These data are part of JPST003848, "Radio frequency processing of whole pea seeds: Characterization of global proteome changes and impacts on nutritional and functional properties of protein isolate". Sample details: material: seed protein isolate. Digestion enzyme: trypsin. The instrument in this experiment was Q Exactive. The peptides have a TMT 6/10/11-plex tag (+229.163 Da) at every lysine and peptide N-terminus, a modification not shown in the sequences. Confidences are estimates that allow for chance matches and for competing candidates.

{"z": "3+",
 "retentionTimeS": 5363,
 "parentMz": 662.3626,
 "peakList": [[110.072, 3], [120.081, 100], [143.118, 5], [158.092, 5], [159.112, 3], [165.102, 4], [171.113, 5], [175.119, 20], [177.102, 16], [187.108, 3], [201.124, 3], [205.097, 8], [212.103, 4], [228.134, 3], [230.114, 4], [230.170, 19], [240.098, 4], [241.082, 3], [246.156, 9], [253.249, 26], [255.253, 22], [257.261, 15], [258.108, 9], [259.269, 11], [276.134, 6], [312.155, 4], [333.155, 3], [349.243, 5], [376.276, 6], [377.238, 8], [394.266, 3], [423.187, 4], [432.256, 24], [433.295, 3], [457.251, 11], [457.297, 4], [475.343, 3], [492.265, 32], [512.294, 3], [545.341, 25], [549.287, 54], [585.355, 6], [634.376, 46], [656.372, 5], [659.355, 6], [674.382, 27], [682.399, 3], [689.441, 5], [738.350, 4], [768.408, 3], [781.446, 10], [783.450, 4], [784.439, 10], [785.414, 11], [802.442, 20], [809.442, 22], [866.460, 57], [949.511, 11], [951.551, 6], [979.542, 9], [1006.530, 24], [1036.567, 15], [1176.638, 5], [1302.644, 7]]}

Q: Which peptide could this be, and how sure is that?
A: {"FDGIFGLGFQEISVAR": "99%"}

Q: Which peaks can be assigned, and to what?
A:
immonium F 120.08
b6 866.46
b3 549.29
b2 492.27
y6 674.38
y5 545.34
y9 1006.53
y4 432.26
b5 809.44
y1 175.12
y7 802.44
whole tag 230.17
FG-CO internal 177.10
b8 1036.57
y8 949.51
y7-NH3 785.41
a5 781.45
b7 979.54
y2 246.16
QE internal 258.11
FG internal 205.10
b1 377.24
a7 951.55
FQ internal 276.13
GI-CO internal 143.12
GI internal 171.11
y1-NH3 158.09
y11 1176.64
y6-H2O 656.37
a1 349.24
QE-H2O internal 240.10
QE-CO internal 230.11
IS internal 201.12
SV-CO internal 159.11
SV internal 187.11
GFQ internal 333.16
GLG internal 228.13

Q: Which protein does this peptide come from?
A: Aspartic proteinase (KIW84_030721, A0A9D4XQI1, Pisum sativum), residues 190 to 205.